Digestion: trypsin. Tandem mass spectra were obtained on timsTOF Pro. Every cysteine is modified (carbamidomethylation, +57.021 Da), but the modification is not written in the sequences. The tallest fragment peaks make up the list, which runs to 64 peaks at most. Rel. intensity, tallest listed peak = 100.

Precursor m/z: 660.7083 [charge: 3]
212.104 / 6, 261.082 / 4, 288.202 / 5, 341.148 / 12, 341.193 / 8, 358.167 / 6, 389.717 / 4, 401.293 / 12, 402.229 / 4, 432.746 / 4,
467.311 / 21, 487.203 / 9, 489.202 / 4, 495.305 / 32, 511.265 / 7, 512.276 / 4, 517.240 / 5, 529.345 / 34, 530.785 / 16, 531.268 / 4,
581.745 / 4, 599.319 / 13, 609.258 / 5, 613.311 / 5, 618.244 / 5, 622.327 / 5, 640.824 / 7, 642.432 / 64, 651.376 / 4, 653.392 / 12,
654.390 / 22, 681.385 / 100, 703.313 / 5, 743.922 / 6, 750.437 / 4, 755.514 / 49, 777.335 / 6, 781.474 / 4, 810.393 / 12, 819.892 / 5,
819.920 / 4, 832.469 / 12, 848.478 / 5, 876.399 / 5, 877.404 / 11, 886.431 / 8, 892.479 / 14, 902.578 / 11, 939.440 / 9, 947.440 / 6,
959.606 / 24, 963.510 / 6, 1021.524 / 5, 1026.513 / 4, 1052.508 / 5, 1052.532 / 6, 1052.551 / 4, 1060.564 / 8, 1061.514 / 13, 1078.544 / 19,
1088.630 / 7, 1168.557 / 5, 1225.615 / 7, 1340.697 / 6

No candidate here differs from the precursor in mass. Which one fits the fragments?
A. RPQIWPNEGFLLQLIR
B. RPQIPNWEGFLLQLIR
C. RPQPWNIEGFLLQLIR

Answer: A
Matched b and y ion counts: 17 for A, 15 for B and 14 for C.

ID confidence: very strong
Fragment ions: y2 at 288.202 | y3 at 401.293 | y4 at 529.345 | y5 at 642.432 | y6 at 755.514 | y7 at 902.578 | y8 at 959.606 | b4 at 495.305 | b5 at 681.385 | b5 2+ at 341.193 | b6 2+ at 389.717 | b7 at 892.479 | b8 at 1021.524 | b8 2+ at 511.265 | b9 at 1078.544 | b10 at 1225.615 | b10 2+ at 613.311 | b9-NH3 at 1061.514 | b9-NH3 2+ at 531.268 | a4 at 467.311 | a5 at 653.392 | int(PN) at 212.104 | int(PNE) at 341.148